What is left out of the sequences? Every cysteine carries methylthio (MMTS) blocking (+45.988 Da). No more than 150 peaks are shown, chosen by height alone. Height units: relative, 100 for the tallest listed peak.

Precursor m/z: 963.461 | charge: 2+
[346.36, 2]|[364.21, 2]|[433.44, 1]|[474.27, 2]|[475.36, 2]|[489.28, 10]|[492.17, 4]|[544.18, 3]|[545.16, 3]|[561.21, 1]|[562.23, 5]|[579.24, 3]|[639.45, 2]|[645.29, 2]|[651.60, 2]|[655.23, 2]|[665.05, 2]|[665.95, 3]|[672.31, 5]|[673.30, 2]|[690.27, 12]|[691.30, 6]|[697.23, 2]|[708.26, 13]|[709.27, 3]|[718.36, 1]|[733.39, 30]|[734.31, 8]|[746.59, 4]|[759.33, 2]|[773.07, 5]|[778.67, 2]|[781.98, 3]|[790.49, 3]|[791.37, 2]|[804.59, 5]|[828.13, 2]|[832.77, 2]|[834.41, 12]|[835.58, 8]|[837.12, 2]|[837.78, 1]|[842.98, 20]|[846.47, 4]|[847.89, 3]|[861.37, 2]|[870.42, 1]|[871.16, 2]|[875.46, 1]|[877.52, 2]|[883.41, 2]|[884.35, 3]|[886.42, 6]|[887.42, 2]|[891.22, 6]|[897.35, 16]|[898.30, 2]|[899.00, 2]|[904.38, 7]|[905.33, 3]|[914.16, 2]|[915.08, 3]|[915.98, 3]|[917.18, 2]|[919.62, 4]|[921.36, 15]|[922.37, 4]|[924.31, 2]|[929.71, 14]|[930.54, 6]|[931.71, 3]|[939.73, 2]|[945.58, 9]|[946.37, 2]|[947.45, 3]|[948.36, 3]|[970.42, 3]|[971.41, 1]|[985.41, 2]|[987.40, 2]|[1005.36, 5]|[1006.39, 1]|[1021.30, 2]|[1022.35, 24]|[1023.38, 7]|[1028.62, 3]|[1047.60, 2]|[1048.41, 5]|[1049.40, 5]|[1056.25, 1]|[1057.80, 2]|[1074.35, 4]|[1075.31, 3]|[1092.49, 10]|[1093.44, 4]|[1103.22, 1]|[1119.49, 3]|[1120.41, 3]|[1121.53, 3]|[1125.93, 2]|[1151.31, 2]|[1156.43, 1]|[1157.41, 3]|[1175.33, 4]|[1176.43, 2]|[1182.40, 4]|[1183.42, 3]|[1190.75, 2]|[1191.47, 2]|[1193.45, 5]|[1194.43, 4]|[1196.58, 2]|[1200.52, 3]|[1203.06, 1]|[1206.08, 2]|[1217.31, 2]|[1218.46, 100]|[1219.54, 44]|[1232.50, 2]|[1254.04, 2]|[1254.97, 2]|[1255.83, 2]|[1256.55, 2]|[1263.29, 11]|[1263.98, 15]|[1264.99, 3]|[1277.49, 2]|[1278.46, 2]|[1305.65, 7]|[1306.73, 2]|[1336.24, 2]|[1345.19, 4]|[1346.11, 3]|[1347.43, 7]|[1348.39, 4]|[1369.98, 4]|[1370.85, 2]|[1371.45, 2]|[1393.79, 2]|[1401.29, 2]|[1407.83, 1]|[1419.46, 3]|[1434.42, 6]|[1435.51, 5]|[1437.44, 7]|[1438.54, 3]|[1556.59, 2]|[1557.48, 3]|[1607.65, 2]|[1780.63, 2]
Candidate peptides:
* SFEQSEPVTSTPFPSSAK | 99%
Mods: none | Calculated mass: 1924.9054 Da | Cleavages seen: 10 of 17 | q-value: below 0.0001
Annotation: 1218.46: y12, 1219.54: y12 M+1, 733.39: y7, 1022.35: y10, 921.36: y9, 708.26: b6, 690.27: b6-H2O, 834.41: y8, 1092.49: b10, 489.28: y5, 835.58: y8 M+1, 734.31: y7 M+1, 1023.38: y10 M+1, 886.42: b8-H2O, 1005.36: b9, 562.23: b5-NH3, 1193.45: b11, 922.37: y9 M+1, 1074.35: b10-H2O, 492.17: b4, 1194.43: b11 M+1, 1093.44: b10 M+1, 579.24: b5, 709.27: b6 M+1, 1121.53: y11, 1075.31: b10-H2O M+1, 1200.52: y12-H2O, 364.21: b3, 1006.39: b9 M+1

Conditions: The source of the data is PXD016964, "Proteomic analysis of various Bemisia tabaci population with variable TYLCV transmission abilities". The sample was obtained from Bemisia tabaci. Sample details: material: whole adult insects; medium: cotton seedlings. Protein cleavage by trypsin. The spectra were recorded on LTQ Orbitrap Velos. The fragment scans are low resolution (about ±0.5 m/z).